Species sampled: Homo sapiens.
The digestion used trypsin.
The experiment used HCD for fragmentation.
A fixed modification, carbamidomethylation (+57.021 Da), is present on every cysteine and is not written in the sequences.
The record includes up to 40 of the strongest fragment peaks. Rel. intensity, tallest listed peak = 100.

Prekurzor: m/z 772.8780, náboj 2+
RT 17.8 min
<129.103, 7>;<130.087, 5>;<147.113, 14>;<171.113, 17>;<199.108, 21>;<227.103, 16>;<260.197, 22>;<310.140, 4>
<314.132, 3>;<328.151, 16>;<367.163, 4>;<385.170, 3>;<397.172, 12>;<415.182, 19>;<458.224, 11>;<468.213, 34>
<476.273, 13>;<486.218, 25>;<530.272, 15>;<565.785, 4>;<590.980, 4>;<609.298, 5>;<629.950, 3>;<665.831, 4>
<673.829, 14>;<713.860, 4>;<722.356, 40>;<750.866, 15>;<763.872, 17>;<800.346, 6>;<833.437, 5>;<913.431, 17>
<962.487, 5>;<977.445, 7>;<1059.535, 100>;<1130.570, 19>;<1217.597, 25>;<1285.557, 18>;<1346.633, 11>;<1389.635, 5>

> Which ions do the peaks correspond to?
129.103	y1-H2O
130.087	y1-NH3
147.113	y1
171.113	a2
199.108	b2
227.103	int(PE)
260.197	y2
310.140	b3-H2O
328.151	b3
385.170	int(PESA)
397.172	b4-H2O
415.182	b4
458.224	a5
468.213	b5-H2O
476.273	y4
486.218	b5
530.272	y9++
565.785	y10++
609.298	y11++
673.829	y12++
722.356	y13++
763.872	precursor-H2O++
833.437	y7
962.487	y8
1059.535	y9
1130.570	y10
1217.597	y11
1285.557	b12
1346.633	y12

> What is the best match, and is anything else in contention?
TPESAPENKDSELK, 99%

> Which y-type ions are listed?
y1, y2, y4, y7, y8, y9, y10, y11, y12 and y13.

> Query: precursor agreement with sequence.
Using the theoretical m/z of 772.8756, one obtains an error of +3.1 ppm.

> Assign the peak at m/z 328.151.
The m/z 328.151 peak is b3, meaning the first 3 residues (TPE), charge 1+.

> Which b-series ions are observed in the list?
b2, b3, b4, b5 and b12.